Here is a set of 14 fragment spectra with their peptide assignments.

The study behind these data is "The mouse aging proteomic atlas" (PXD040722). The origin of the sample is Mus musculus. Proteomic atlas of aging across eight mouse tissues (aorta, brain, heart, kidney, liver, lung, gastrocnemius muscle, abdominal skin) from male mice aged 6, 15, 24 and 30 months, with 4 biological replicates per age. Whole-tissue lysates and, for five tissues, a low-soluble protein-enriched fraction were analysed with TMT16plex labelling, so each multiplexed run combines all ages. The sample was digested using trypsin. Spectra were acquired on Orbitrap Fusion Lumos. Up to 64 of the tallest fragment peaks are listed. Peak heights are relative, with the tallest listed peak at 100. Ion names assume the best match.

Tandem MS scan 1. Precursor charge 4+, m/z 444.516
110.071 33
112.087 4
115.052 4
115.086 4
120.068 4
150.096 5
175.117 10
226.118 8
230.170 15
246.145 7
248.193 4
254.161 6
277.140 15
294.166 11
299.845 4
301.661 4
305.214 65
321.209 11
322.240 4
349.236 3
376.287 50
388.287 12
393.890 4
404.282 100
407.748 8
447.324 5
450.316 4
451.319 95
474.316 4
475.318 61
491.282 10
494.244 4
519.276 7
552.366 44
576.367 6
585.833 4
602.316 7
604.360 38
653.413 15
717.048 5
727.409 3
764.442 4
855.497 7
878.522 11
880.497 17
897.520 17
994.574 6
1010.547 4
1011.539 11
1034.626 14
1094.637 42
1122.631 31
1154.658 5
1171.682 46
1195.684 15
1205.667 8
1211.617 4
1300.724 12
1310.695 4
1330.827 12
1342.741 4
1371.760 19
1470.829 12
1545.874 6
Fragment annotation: b1 at 404.282 | y1 at 451.319 | cleaved tag at 305.214 | b2 at 475.318 | a1 at 376.287 | y7 at 1171.682 | y2 at 552.366 | a7 at 1094.637 | b3 at 604.360 | imm H at 110.071 | b7 at 1122.631 | y9 at 1371.760 | b5 at 897.520 | b5-NH3 at 880.497 | y3 at 653.413 | y6 at 1034.626 | y8 at 1300.724 | int(HR) at 294.166 | y5 at 878.522 | int(PQ) at 226.118 | b8-H2O at 1205.667 | int(HRPQ) at 519.276 | int(RP) at 254.161 | a3 at 576.367 | b6 at 994.574 | y7-NH3 at 1154.658 | a2 at 447.324 | imm R-NH3 at 112.087 | b5^3 at 299.845 | y4-NH3 at 764.442 | int(AEHR) at 494.244
Suggested sequence: (tmtpro)-VAEHRPQTTK(tmtpro)
Confidence: 99%
Mods: a TMTpro tag on the N-terminus and a TMTpro tag on K10 | Protein: Anoctamin-1 (Ano1, Q8BHY3) | Protein positions: 209-218

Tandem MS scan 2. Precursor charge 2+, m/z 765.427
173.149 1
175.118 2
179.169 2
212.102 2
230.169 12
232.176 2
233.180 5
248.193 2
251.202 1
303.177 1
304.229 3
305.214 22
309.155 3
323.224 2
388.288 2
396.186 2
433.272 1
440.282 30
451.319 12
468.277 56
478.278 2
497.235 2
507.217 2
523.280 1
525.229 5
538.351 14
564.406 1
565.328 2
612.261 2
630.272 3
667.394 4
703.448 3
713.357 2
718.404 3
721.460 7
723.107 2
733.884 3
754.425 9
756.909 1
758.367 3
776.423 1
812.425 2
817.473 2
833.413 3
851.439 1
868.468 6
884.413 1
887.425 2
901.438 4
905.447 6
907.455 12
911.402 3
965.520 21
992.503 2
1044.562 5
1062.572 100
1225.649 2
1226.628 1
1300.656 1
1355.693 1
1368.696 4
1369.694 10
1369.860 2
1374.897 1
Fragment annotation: y7 at 1062.572 | b1 at 468.277 | a1 at 440.282 | cleaved tag at 305.214 | y6 at 965.520 | y2 at 538.351 | y1 at 451.319 | y4 at 754.425 | y5 at 868.468 | y7-H2O at 1044.562 | int(PPNSE) at 525.229 | y3 at 667.394 | int(PPN) at 309.155 | int(PN) at 212.102 | int(PPNSES) at 612.261 | int(PPNS) at 396.186 | b2 at 565.328 | b6 at 992.503 | y7-NH3^2 at 523.280 | p-NH3^2 at 756.909 | y5-NH3 at 851.439 | b4 at 776.423
Suggested sequence: (tmtpro)-YPPNSESK(tmtpro)
Confidence: 99%
Mods: a TMTpro tag on the N-terminus and a TMTpro tag on K8

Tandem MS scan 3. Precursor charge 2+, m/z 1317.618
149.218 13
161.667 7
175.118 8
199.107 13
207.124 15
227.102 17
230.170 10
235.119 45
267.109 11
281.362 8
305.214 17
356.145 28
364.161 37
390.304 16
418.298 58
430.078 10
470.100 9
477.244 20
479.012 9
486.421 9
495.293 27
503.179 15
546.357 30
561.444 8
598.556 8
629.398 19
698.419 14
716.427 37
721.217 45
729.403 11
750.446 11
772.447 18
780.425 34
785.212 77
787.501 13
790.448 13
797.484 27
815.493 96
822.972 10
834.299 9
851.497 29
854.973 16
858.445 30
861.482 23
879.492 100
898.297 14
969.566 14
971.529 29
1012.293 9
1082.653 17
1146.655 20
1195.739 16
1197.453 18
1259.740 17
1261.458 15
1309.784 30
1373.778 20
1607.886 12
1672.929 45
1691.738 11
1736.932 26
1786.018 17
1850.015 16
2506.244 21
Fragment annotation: b5 at 879.492 | b5-CH4SO at 815.493 | y6 at 785.212 | b1 at 418.298 | b13-CH4SO at 1672.929 | y6-CH4SO at 721.217 | int(PHE) at 364.161 | b4-CH4SO at 716.427 | b4 at 780.425 | b2 at 546.357 | b10-CH4SO at 1309.784 | a5 at 851.497 | int(PEE) at 356.145 | int(PGILN) at 495.293 | b13 at 1736.932 | b5-H2O at 861.482 | int(PHEI) at 477.244 | b8 at 1146.655 | b10 at 1373.778 | b3-CH4SO at 629.398 | y10-CH4SO at 1197.453 | cleaved tag at 305.214 | b8-CH4SO at 1082.653 | b14-CH4SO at 1786.018 | b9 at 1259.740 | b9-CH4SO at 1195.739 | a1 at 390.304 | b14 at 1850.015 | int(PEEM[+15.9949]) at 503.179 | y10 at 1261.458 | y7 at 898.297 | b7-CH4SO at 969.566 | b12 at 1607.886 | y15-CH4SO at 1691.738 | y3 at 430.078 | y7-CH4SO at 834.299
Suggested sequence: [+304.2071]-LQM[+15.9949]SVPGILNPHEIPEEM[+15.9949]C[+45.9877]D
Confidence: 90%
Protein: Exportin-1 (Xpo1, Q6P5F9) | Protein positions: 1052-1071

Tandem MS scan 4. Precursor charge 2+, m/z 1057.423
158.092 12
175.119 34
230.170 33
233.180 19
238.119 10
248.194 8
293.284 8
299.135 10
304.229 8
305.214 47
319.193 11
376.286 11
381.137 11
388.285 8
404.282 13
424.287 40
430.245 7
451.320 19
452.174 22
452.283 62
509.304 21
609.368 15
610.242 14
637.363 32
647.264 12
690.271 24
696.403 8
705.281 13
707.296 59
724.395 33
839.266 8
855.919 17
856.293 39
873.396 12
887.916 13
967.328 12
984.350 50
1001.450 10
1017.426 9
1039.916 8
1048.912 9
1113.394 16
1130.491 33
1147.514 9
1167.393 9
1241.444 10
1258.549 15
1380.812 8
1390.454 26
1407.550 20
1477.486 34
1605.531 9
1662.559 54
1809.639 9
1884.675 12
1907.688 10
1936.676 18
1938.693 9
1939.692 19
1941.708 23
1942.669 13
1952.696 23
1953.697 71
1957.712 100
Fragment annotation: b1 at 452.283 | y7 at 707.296 | y15 at 1662.559 | y9 at 984.350 | cleaved tag at 305.214 | a1 at 424.287 | y8 at 856.293 | y1 at 175.119 | y13 at 1477.486 | b4 at 724.395 | b7 at 1130.491 | b3 at 637.363 | y12 at 1390.454 | y7-NH3 at 690.271 | y4 at 452.174 | b2 at 509.304 | b9 at 1407.550 | y10 at 1113.394 | b8 at 1258.549 | a3 at 609.368 | y6 at 610.242 | b5 at 873.396 | y9-NH3 at 967.328 | y1-NH3 at 158.092 | y3 at 381.137 | y11 at 1241.444 | b6 at 1001.450 | y14 at 1605.531 | p-NH3^2 at 1048.912 | y8-NH3 at 839.266 | a4 at 696.403
Suggested sequence: [+304.2071]-FGQSC[+45.9877]QEQC[+45.9877]PGTAGC[+45.9877]R
Confidence: 90%
Protein: Tyrosine-protein kinase receptor Tie-1 (Tie1, Q06806) | Protein positions: 262-277

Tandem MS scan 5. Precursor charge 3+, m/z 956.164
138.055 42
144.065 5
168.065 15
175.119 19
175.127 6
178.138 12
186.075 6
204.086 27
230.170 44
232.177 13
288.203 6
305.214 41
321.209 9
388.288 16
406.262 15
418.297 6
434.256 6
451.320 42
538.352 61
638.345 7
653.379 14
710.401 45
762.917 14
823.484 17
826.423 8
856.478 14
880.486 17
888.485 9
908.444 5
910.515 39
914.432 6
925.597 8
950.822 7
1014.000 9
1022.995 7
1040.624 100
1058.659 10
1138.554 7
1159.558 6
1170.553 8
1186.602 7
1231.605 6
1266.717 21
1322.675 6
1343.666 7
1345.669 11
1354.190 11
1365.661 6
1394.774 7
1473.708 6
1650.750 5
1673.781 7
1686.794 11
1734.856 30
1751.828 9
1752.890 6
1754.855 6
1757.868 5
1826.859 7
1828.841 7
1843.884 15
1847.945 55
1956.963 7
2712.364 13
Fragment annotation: b4 at 1040.624 | y2 at 538.352 | y4 at 710.401 | y1 at 451.320 | cleaved tag at 305.214 | y6 at 910.515 | b6 at 1266.717 | y5 at 823.484 | b1 at 406.262 | b11 at 1843.884 | y3 at 653.379 | b3 at 925.597 | y14 at 1826.859 | b12 at 1956.963 | b7 at 1394.774 | y10 at 1343.666
Suggested sequence: [+304.2071]-TSK[+304.2071]DPEQEGC[+45.9877]NLSLGDSK[+304.2071]
Confidence: 90%
Protein: Endothelial lipase (Lipg, Q9WVG5) | Protein positions: 55-72

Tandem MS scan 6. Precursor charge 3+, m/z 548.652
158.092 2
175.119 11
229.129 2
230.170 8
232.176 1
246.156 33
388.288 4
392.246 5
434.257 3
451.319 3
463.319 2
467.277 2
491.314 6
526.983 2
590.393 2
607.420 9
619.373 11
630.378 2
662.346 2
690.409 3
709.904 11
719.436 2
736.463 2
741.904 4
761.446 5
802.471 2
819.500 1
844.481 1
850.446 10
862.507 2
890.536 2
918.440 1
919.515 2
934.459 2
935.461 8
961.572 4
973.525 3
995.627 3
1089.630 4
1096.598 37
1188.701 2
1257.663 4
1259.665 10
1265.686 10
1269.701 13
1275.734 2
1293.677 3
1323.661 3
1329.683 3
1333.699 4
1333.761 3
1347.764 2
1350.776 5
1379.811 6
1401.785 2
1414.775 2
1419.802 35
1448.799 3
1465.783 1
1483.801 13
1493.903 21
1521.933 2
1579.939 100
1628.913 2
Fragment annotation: b3 at 619.373 | y1 at 175.119 | y2 at 607.420 | b2 at 491.314 | b5 at 761.446 | b1 at 392.246 | y6-CH4SO at 961.572 | y7-CH4SO at 1089.630 | b4 at 690.409 | b7-CH4SO at 973.525 | y1-NH3 at 158.092 | y5-CH4SO at 890.536 | a2 at 463.319 | y3-NH3 at 719.436 | y8-CH4SO at 1188.701 | y2-NH3 at 590.393 | y3 at 736.463 | y4-CH4SO at 819.500 | b6-CH4SO at 844.481
Suggested sequence: (tmtpro)-SVQAAM(ox)EK(tmtpro)R
Confidence: 90%
Mods: a TMTpro tag on the N-terminus, oxidation on M6 and a TMTpro tag on K8 | Protein: Delta(3,5)-Delta(2,4)-dienoyl-CoA isomerase, mitochondrial (Ech1, O35459) | Protein positions: 309-317

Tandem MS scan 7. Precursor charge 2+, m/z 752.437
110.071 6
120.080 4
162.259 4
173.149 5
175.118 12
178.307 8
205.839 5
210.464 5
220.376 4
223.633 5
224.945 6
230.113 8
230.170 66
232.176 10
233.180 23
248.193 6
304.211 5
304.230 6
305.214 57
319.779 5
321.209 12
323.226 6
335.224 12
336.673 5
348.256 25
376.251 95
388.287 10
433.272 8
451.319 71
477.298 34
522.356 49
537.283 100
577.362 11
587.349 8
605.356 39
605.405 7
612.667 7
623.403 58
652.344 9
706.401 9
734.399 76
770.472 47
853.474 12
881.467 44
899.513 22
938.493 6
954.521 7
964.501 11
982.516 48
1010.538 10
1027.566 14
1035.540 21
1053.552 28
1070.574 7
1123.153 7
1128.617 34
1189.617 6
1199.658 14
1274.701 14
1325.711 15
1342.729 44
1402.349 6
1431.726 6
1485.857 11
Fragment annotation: b1 at 376.251 | b4 at 734.399 | y1 at 451.319 | y3 at 623.403 | cleaved tag at 305.214 | y2 at 522.356 | b6 at 982.516 | y4 at 770.472 | b5 at 881.467 | b3 at 605.356 | b2 at 477.298 | y7 at 1128.617 | b7 at 1053.552 | a1 at 348.256 | y5 at 899.513 | b7-H2O at 1035.540 | y6 at 1027.566 | a5 at 853.474 | b6-H2O at 964.501 | a3 at 577.362 | y6-NH3 at 1010.538 | a4 at 706.401 | b3-H2O at 587.349 | int(TQ) at 230.113 | a6 at 954.521 | imm F at 120.080
Suggested sequence: (tmtpro)-ATQEFTAK(tmtpro)
Confidence: 99%
Mods: a TMTpro tag on the N-terminus and a TMTpro tag on K8 | Protein: N-acetylneuraminate lyase (Npl, Q9DCJ9) | Protein positions: 288-295

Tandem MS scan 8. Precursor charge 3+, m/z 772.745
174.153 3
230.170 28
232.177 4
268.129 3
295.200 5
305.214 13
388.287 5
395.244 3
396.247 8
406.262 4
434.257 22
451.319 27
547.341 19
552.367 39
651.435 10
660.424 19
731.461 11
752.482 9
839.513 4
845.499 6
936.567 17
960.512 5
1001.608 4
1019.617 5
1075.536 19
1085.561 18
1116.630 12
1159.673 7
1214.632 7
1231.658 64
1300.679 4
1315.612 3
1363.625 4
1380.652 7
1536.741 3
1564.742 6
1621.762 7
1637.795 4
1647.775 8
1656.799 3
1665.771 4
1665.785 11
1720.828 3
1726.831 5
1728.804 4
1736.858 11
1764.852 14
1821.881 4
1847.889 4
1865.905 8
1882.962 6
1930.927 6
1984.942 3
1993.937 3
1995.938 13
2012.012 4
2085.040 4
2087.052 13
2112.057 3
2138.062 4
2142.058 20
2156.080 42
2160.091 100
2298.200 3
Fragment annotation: b8 at 1231.658 | y2 at 552.367 | y1 at 451.319 | b1 at 434.257 | b2 at 547.341 | b3 at 660.424 | y7 at 1085.561 | y6 at 936.567 | b13 at 1764.852 | cleaved tag at 305.214 | b7 at 1116.630 | b12 at 1665.785 | a13 at 1736.858 | b4 at 731.461 | y3 at 651.435 | y4 at 752.482 | b14 at 1865.905 | b12-H2O at 1647.775 | b9 at 1380.652 | b8-NH3 at 1214.632 | b11 at 1564.742 | y14 at 1882.962 | b5 at 845.499 | b6 at 1001.608 | b9-NH3 at 1363.625 | b14-H2O at 1847.889 | y5 at 839.513 | a1 at 406.262 | a12 at 1637.795 | y9 at 1315.612 | a11 at 1536.741 | y12 at 1656.799
Suggested sequence: [+304.2071]-ELLANRDDC[+45.9877]PSTVTK[+304.2071]
Confidence: 90%
Protein: Resistin-like gamma (Retnlg, Q8K426) | Protein positions: 43-57

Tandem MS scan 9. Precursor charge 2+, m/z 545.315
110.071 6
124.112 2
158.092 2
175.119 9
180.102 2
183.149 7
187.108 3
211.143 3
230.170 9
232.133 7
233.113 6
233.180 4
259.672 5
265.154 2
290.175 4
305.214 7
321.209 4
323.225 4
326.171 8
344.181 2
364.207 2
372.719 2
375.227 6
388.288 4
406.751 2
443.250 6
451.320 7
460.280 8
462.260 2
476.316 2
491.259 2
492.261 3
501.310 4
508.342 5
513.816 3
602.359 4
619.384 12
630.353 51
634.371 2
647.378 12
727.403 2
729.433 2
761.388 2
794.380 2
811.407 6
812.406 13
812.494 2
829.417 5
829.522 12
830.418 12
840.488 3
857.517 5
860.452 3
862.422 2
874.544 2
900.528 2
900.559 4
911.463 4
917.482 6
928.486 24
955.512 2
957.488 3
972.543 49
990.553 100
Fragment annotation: b3-NH3 at 630.353 | b6 at 972.543 | a3 at 619.384 | b3 at 647.378 | a5 at 829.522 | int(PID) at 326.171 | cleaved tag at 305.214 | y2 at 233.113 | y4 at 443.250 | b5 at 857.517 | b2-NH3 at 501.310 | b5-NH3 at 840.488 | b4-NH3^2 at 364.207 | b4-NH3 at 727.403 | b6-NH3 at 955.512 | b4^2 at 372.719
Suggested sequence: (tmtpro)-GREPIDV
Confidence: 90%
Mods: a TMTpro tag on the N-terminus | Protein: Ragulator complex protein LAMTOR4 (Lamtor4, Q8CF66) | Protein positions: 93-99

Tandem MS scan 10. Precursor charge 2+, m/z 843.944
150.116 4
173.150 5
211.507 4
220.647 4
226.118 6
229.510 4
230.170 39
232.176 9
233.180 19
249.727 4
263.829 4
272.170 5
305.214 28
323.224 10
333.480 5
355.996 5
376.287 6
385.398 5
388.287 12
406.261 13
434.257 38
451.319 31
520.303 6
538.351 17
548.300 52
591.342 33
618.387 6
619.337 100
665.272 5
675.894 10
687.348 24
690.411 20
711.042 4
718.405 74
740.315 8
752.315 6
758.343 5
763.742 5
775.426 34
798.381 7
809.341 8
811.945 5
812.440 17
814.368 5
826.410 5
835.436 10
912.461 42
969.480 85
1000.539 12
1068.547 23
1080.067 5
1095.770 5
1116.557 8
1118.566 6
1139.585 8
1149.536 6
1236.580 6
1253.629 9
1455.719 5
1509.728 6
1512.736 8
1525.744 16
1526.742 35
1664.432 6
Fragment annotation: b3 at 619.337 | y6 at 969.480 | b4 at 718.405 | b2 at 548.300 | y5 at 912.461 | b1 at 434.257 | b5 at 775.426 | a3 at 591.342 | y1 at 451.319 | cleaved tag at 305.214 | y3 at 687.348 | y7 at 1068.547 | a4 at 690.411 | y2 at 538.351 | a1 at 406.261 | b7 at 1000.539 | p-NH3^2 at 835.436 | y9 at 1253.629 | y8 at 1139.585 | y4-NH3 at 798.381 | int(PQ) at 226.118 | b8 at 1149.536 | a2 at 520.303
Suggested sequence: [+304.2071]-ENAVGPQC[+45.9877]SK[+304.2071]
Confidence: 90%
Protein: Laminin subunit alpha-1 (Lama1, P19137) | Protein positions: 1129-1138

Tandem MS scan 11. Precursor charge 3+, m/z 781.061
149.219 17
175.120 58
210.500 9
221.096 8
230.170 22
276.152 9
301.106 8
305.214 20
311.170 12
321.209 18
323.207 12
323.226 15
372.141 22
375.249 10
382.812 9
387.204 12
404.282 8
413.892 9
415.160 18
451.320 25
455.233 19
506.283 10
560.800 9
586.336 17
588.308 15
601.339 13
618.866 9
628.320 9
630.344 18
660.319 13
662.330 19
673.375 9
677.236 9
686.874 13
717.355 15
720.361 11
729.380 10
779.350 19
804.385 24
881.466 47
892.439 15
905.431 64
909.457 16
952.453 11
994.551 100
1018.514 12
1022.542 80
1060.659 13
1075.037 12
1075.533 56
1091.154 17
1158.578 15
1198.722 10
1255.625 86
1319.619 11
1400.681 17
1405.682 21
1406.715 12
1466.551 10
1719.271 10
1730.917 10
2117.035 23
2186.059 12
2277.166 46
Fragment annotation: a6 at 994.551 | y12-CH4SO at 1255.625 | b6 at 1022.542 | y8 at 905.431 | y1 at 175.120 | y10 at 1075.533 | a5 at 881.466 | y7 at 804.385 | cleaved tag at 305.214 | b4-NH3 at 779.350 | b5^2 at 455.233 | b9^2 at 662.330 | b3-NH3 at 630.344 | b5 at 909.457 | y5 at 588.308 | y11-CH4SO at 1158.578 | b5-NH3 at 892.439 | y6 at 717.355 | y12^2 at 660.319 | b17-H2O^2 at 1075.037 | y9 at 1018.514 | y12 at 1319.619 | y12-CH4SO^2 at 628.320
Suggested sequence: [+304.2071]-ARDC[+45.9877]LIPM[+15.9949]GITSENVAER
Confidence: 90%
Protein: 3-ketoacyl-CoA thiolase B, peroxisomal (Acaa1b, Q8VCH0) | Protein positions: 174-191

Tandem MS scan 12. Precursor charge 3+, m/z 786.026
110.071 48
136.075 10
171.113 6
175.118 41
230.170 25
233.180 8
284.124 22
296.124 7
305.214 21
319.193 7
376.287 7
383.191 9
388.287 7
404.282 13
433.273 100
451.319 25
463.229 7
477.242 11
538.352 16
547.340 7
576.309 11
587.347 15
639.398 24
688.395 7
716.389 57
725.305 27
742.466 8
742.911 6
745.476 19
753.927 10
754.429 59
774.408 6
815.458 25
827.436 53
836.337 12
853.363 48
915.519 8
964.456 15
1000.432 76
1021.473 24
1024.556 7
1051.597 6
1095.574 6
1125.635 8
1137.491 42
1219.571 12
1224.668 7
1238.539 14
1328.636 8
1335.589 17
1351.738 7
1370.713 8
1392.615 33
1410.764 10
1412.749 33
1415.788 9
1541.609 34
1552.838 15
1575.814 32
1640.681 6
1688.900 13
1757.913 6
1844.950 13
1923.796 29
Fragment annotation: b1 at 433.273 | y8 at 1000.432 | b4 at 716.389 | imm H at 110.071 | y7 at 853.363 | y9 at 1137.491 | y1 at 175.118 | y13 at 1541.609 | y12 at 1392.615 | y17 at 1923.796 | y6 at 725.305 | b5 at 815.458 | b7 at 1021.473 | int(PGE) at 284.124 | cleaved tag at 305.214 | y11 at 1335.589 | b6 at 964.456 | b3 at 587.347 | y10 at 1238.539 | b9 at 1219.571 | y7-NH3 at 836.337 | y5 at 576.309 | y4 at 477.242 | int(PGEV) at 383.191 | a4 at 688.395 | y14 at 1640.681
Suggested sequence: [+304.2071]-QPGEVC[+45.9877]GPTHFQC[+45.9877]VSTNR
Confidence: 90%
Protein: Basement membrane-specific heparan sulfate proteoglycan core protein (Hspg2, Q05793) | Protein positions: 363-380

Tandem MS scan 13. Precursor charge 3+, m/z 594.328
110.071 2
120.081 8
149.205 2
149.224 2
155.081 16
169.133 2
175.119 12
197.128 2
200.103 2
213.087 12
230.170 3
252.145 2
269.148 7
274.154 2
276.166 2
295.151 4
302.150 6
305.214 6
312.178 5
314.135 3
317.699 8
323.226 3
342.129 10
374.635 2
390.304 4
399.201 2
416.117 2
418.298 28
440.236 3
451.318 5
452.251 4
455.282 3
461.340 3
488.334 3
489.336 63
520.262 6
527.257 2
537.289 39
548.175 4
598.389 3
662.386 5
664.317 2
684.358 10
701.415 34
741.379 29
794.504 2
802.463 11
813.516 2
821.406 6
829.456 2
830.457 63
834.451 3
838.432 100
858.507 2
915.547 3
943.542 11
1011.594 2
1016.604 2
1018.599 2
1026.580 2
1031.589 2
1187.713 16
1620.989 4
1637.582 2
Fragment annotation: y7 at 838.432 | b5 at 830.457 | b2 at 489.336 | y4 at 537.289 | b4 at 701.415 | y6 at 741.379 | b1 at 418.298 | int(PG) at 155.081 | int(PD) at 213.087 | y1 at 175.119 | b6 at 943.542 | a5 at 802.463 | int(PDE) at 342.129 | y5 at 684.358 | imm F at 120.081 | y4^2 at 269.148 | y4-NH3 at 520.262 | y7-NH3 at 821.406 | cleaved tag at 305.214 | int(PGF) at 302.150 | y2 at 312.178 | a1 at 390.304 | y2-NH3 at 295.151 | a2 at 461.340 | a6 at 915.547 | y3 at 440.236 | imm H at 110.071 | int(PGFPQH) at 664.317 | y10^3 at 399.201 | int(PGFPQ) at 527.257
Suggested sequence: (tmtpro)-LAPDELPGFPQHR
Confidence: 99%
Mods: a TMTpro tag on the N-terminus | Protein: Spectrin alpha chain, erythrocytic 1 (Spta1, P08032) | Protein positions: 1032-1044

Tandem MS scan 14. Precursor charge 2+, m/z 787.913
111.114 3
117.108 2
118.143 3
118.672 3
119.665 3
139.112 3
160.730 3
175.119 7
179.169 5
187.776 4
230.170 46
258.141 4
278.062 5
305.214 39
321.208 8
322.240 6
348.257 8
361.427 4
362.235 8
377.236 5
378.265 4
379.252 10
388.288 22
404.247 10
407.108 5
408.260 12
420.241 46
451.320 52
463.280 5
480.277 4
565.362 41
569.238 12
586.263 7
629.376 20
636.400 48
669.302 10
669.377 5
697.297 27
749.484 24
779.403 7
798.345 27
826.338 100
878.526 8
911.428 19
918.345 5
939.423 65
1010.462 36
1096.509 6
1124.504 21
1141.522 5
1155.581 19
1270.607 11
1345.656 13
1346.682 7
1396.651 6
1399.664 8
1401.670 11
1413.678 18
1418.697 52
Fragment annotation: b4 at 826.338 | b5 at 939.423 | y1 at 451.320 | y3 at 636.400 | b1 at 420.241 | y2 at 565.362 | cleaved tag at 305.214 | b6 at 1010.462 | b3 at 697.297 | a4 at 798.345 | y4 at 749.484 | b7 at 1124.504 | y7 at 1155.581 | a5 at 911.428 | b2 at 569.238 | a3 at 669.302 | y5 at 878.526 | p-NH3^2 at 779.403 | a7 at 1096.509 | int(C[+45.9877]QE) at 407.108 | int(C[+45.9877]Q) at 278.062
Suggested sequence: [+304.2071]-DC[+45.9877]QEIANK[+304.2071]
Confidence: 90%
Protein: Fibrinogen gamma chain (Fgg, Q8VCM7) | Protein positions: 177-184